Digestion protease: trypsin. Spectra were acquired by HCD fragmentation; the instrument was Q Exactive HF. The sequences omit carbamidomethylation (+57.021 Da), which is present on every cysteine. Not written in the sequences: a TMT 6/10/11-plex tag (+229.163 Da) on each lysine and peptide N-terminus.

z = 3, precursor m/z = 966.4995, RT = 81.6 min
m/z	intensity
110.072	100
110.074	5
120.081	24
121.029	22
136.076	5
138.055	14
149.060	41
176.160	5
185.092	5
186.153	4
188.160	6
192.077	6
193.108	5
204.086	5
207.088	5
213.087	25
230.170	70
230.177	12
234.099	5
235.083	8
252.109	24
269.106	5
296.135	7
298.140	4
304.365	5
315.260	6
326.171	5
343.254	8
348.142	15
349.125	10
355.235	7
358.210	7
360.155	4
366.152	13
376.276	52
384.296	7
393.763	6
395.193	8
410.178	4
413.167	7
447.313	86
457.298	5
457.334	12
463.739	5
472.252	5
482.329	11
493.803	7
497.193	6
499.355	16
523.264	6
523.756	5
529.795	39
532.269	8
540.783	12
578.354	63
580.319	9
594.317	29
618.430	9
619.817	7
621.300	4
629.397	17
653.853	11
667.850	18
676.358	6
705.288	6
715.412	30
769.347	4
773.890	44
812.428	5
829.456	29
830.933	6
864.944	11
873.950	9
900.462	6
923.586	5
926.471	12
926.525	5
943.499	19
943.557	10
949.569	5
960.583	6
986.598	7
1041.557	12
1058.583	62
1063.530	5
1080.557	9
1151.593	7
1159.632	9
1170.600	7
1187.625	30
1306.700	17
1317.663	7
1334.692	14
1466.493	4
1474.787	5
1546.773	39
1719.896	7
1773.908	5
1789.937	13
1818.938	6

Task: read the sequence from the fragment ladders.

The precursor sits at m/z 966.4995 with charge 3+, so the neutral mass is 2896.477 Da.

The y ions, taken from the C-terminus, build up from water plus a proton (19.018):
y1 376.276: +357.258 = K(+229.16)
y2 447.313: +71.037 = A
y3 578.354: +131.041 = M
y4 715.412: +137.058 = H
y5 829.456: +114.044 = N
y6 943.499: +114.043 = N
y7 1080.557: +137.058 = H
y8 1151.593: +71.036 = A
Taking the last y ion from MH+ leaves 1745.89 = an unresolved gap

The b series is read from the N-terminus and starts from a proton (1.007):
b1 343.254: +342.247 = L/I with the terminal +229.16
b2 499.355: +156.101 = R
b ion 943.557: +444.202 = an unresolved gap
b ion 1058.583: +115.026 = D
b ion 1187.625: +129.042 = E
b ion 1334.692: +147.067 = F
b ion 1546.773: +212.081 = a gap, perhaps D + P

The complement of y 1151.593 lies 200.13 from b 1546.773: a gap, perhaps L/I + S, or T + V

Combined: LR(444.202 Da)DEF(212.081 Da)(200.13 Da)AHNNHMAK. These steps give only the mass of each gap. Leu and Ile weigh the same, so both are written L.

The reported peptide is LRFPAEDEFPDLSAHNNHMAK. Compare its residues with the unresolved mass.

Gap 444.202 -> FPAE (444.201)
Gap 212.081 -> PD (212.080)
Gap 200.13 -> LS (200.116)
Whole peptide: calculated 2896.470 Da, measured 2896.477.

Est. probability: 99%
Annotated peaks: imm(H) (110.072); imm(F) (120.081); int PD-CO (185.092); int PD (213.087); whole tag (230.170); int HN (252.109); int HM (269.106); int SAH (296.135); int PAE (298.140); a1 (315.260); int PDL (326.171); b1 (343.254); y4++ (358.210); int FPD (360.155); int HNN (366.152); y1 (376.276); int SAHN (410.178); int PAED (413.167); y2 (447.313); y6-NH3++ (463.739); y6++ (472.252); b2-NH3 (482.329); int NNHM (497.193); b2 (499.355); b7++ (529.795); y7-NH3++ (532.269); y7++ (540.783); y3 (578.354); b8++ (594.317); a3 (618.430); y9++ (619.817); int PDLSAH (621.300); b3-NH3 (629.397); b9++ (667.850); y10++ (676.358); y4 (715.412); b11++ (773.890); y5-NH3 (812.428); y5 (829.456); b13-H2O++ (864.944); b13++ (873.950); b14-H2O++ (900.462); y6-NH3 (926.471); b6-NH3 (926.525); y6 (943.499); b6 (943.557); b7-NH3 (1041.557); b7 (1058.583); y7-NH3 (1063.530); y7 (1080.557); y8 (1151.593); a8 (1159.632); b8-NH3 (1170.600); b8 (1187.625); a9 (1306.700); b9-NH3 (1317.663); b9 (1334.692); b11 (1546.773)